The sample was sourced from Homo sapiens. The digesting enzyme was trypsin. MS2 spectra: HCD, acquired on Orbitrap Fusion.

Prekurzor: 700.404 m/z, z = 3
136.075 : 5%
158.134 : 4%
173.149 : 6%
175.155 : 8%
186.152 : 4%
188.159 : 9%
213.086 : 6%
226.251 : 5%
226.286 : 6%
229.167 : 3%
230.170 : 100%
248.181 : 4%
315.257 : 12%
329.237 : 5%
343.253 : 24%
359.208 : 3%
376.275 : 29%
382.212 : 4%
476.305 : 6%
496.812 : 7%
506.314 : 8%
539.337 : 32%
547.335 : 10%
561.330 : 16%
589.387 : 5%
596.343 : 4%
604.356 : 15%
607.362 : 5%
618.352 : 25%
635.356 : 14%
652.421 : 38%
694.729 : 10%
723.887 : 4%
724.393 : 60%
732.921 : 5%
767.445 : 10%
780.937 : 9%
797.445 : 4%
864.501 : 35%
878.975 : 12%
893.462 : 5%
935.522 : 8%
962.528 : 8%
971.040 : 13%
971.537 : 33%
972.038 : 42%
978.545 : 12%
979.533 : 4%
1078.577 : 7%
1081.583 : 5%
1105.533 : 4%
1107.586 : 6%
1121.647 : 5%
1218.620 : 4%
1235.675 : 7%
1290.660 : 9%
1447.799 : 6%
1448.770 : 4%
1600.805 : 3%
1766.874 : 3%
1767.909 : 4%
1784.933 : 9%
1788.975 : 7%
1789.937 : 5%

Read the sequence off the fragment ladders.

The precursor has m/z 700.404 and charge 3+, which gives a neutral mass of 2098.190 Da.

y ions read from the C-terminal end; the starting point is water plus a proton (19.018):
y1 376.275: +357.257 = K(+229.16)
y2 539.337: +163.062 = Y
y3 652.421: +113.084 = L/I
y4 767.445: +115.024 = D
y5 864.501: +97.056 = P
y6 978.545: +114.044 = N
y7 1107.586: +129.041 = E
Final y -> MH+: 991.61 = a stretch of undetermined residues

b series, read from the N-terminus, starting from a proton (1.007):
b1 343.253: +342.246 = L/I with the terminal +229.16
b2 506.314: +163.061 = Y
b3 635.356: +129.042 = E
b5 1121.647: +486.291 = a gap that may be E + K(+229.16) (this step gives no order)

b 635.356 plus y 1107.586 differs from the neutral mass plus two protons by 357.26 = K(+229.16)

We match the spectrum to [TMT6plex]-LYEK[TMT6plex]ENPDIYK[TMT6plex], calculated mass 2098.192 Da. The masses do not tell L from I, so that choice is not read from the ladders.

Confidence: 99%
What each peak is: 136.075 immonium Y, 213.086 internal-PD, 230.170 tag ion, 315.257 a1, 343.253 b1, 376.275 y1, 496.812 b4^2+, 506.314 b2, 539.337 y2, 561.330 b5^2+, 607.362 a3, 618.352 b6^2+, 635.356 b3, 652.421 y3, 694.729 precursor-NH3^3+, 724.393 b8^2+, 732.921 y8^2+, 767.445 y4, 780.937 b9^2+, 797.445 y9^2+, 864.501 y5, 878.975 y10^2+, 978.545 y6, 1107.586 y7, 1121.647 b5